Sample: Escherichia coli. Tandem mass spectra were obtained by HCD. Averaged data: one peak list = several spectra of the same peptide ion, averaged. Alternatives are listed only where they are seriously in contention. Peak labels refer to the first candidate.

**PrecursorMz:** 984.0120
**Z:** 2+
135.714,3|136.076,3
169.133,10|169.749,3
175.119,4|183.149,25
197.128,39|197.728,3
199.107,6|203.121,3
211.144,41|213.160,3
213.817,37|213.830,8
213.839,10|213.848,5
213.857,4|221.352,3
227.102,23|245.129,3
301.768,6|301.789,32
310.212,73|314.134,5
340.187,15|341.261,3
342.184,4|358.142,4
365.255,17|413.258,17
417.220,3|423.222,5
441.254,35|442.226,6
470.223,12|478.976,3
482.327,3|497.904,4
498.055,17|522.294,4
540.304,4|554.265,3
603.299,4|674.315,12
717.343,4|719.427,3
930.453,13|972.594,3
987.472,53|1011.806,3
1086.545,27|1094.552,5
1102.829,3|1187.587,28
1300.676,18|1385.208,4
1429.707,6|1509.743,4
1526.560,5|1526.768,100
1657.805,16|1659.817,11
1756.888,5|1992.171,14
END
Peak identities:
m/z 169.133: PV-CO internal
m/z 175.119: y1
m/z 183.149: a2
m/z 197.128: PV internal
m/z 199.107: PE-CO internal
m/z 211.144: b2
m/z 227.102: PE internal
m/z 310.212: b3
m/z 340.187: PEL internal
m/z 358.142: MPE internal
m/z 413.258: a4
m/z 417.220: y3
m/z 441.254: b4
m/z 540.304: PELTV internal
m/z 554.265: PVMPE internal
m/z 603.299: y4
m/z 717.343: y5
m/z 930.453: y8
m/z 987.472: y9
m/z 1086.545: y10
m/z 1187.587: y11
m/z 1300.676: y12
m/z 1429.707: y13
m/z 1509.743: y14-NH3
m/z 1526.768: y14
m/z 1657.805: y15
m/z 1756.888: y16
Proposed peptides:
1. LPVMPELTVGGGVNWQNR (confidence 0.99)
Theoretical neutral mass: 1966.0095 Da
Bond coverage: 13 of 17
From protein: Hydroxamate siderophore receptor FhuE (fhuE, P16869)
Order not fixed by the main ion series: L1-P2, G11-V13, Q16-N17